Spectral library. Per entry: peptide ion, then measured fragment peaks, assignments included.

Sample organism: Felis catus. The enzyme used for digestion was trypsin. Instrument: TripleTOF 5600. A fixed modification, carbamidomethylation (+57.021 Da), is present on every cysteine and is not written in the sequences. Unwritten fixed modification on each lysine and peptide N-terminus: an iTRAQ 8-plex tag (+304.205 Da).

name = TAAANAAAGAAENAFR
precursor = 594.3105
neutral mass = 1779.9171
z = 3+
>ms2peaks
733.406 100 = b5
548.326 87 = b3
619.370 85 = b4
477.291 85 = b2
835.402 63 = y8
906.438 58 = y9
548.349 51
175.119 51 = y1
804.444 41
201.183 40
186.087 38
733.442 35
219.194 35
707.345 30 = y6
314.152 30
507.261 30 = y4
636.309 28 = y5
217.129 28
507.277 27
477.321 27
406.250 27
393.227 26 = y3
547.334 26
619.397 25
147.108 25
451.304 25
166.104 24
459.288 24 = b2-H2O
332.156 23
155.081 23
836.391 22
388.239 21
835.430 21
143.101 21
580.367 21
245.126 21
906.459 21
158.096 20
200.102 20 = internal-AAG
835.457 20
776.460 20 = a6
618.380 19
146.095 18
778.390 18 = y7
217.145 18
136.077 18
490.295 17
804.454 17 = b6
591.365 17
875.473 17 = b7
906.484 16
468.302 16
619.315 16
725.415 16
806.389 16
203.190 16
297.119 16
315.137 16
978.474 16
143.081 15
402.749 15
520.325 15
169.098 15
418.299 15
693.452 15
404.269 15
419.251 14
310.189 14
830.459 14
162.097 14
376.238 14
434.242 14
708.330 14
779.374 14
596.370 14
362.236 13
289.196 13
329.166 13
434.268 13
705.422 13 = a5
707.388 13
449.302 13 = a2
286.180 12
856.518 12
406.267 12 = b1
386.165 12 = internal-AAEN
187.143 12
305.171 12
305.207 12
317.177 12
420.244 12
449.214 12
490.235 12 = y4-NH3
977.490 12 = y10
284.141 12
163.113 11
530.318 11 = b3-H2O
577.304 11
129.068 11
141.102 11
Certainty: very high, 99%

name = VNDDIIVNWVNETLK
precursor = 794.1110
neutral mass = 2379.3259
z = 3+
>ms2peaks
861.450 100 = b5
748.368 85 = b4
451.312 52 = y1
974.536 48 = b6
159.093 45 = imm W
1187.652 33 = b8
404.278 29 = b1
748.391 29
974.570 27
564.397 21 = y2
908.521 19 = y5
633.349 17 = b3
1073.600 17
862.436 16
1073.622 16 = b7
748.333 14
665.466 13
130.064 13
201.184 12
1187.618 12
1187.680 11
974.497 11
908.551 11
1087.738 10
975.523 10
301.130 10
862.478 9
205.191 9
219.194 9
1007.593 9 = y6
287.172 9
203.187 9
221.196 9
747.365 8
1073.560 8
214.118 8 = internal-VN
860.455 8
145.100 7
143.110 7
677.472 7
355.179 7
132.083 7
564.419 7
833.458 7 = a5
327.135 7
665.431 7 = y3
223.197 6
244.095 6
1073.669 6
305.209 6 = whole tag
345.126 6
411.252 6
776.493 6 = y4-H2O
400.192 6 = internal-VNW
908.573 6
273.124 6
833.502 6
536.298 6
827.437 6
454.241 5
159.108 5
750.360 5
458.195 5
518.315 5 = b2
1087.676 5
145.111 5
256.107 5
891.494 5 = y5-NH3
973.545 5
1427.762 5
1373.752 4 = b9
258.158 4
690.353 4
1187.586 4
149.118 4
344.201 4
383.178 4
748.428 4
908.492 4
1007.646 4
1356.726 4 = b9-NH3
655.321 4
450.319 4
947.553 4
1088.710 4
1187.706 4
877.603 4
1472.829 4 = b10
483.217 4
824.448 3
624.376 3
142.065 3
202.084 3
215.140 3
233.133 3
305.228 3
431.229 3
844.431 3 = b5-NH3
990.603 3
1374.724 3
Certainty: very high, 99%

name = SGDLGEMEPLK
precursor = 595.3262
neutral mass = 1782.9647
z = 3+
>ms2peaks
451.313 100 = y1
564.293 70 = b3
863.449 54 = b6
201.181 53
863.423 46
661.444 31
734.387 29 = b5
219.191 28
451.334 28
564.402 28 = y2
420.227 28
835.456 28
822.416 27
205.193 26
145.109 25
203.186 24
508.335 22
392.240 21 = b1
564.384 21
223.200 21
677.388 20 = b4
305.210 20
661.469 19
183.152 17
102.056 16 = imm E
747.381 16
187.072 15
994.477 15 = b7
374.235 15
433.265 14
649.391 14
104.054 13 = imm M
221.197 13
149.116 13
734.423 13
630.390 13
677.349 13
716.398 12 = b5-H2O
592.318 12
860.471 12
143.107 12
886.511 12
127.087 12
461.290 12
434.242 11
201.116 11
661.461 11 = y3
534.284 11
701.416 11
229.120 11
835.421 11
735.404 11
662.436 11
162.096 11
434.275 10
136.077 10
143.098 10
175.118 10
633.366 10
145.099 10
139.087 10
564.320 10
312.174 10
147.109 10
676.375 10
1124.523 9
678.369 9
832.493 9
141.092 9
163.115 9
1095.519 9
219.203 9
548.359 9
647.390 9
719.404 9
143.115 8
284.180 8
158.082 8
675.367 8
746.364 8
521.286 8
648.376 8
747.427 8
995.457 7
1189.685 7
547.339 7
845.428 7 = b6-H2O
342.183 7
362.228 7
517.274 7 = y6-NH3++
565.315 7
573.300 7
861.432 7
323.224 7
449.268 7 = b2
550.358 7
315.173 7
664.423 7
886.470 7
749.384 7
Certainty: very high, 99%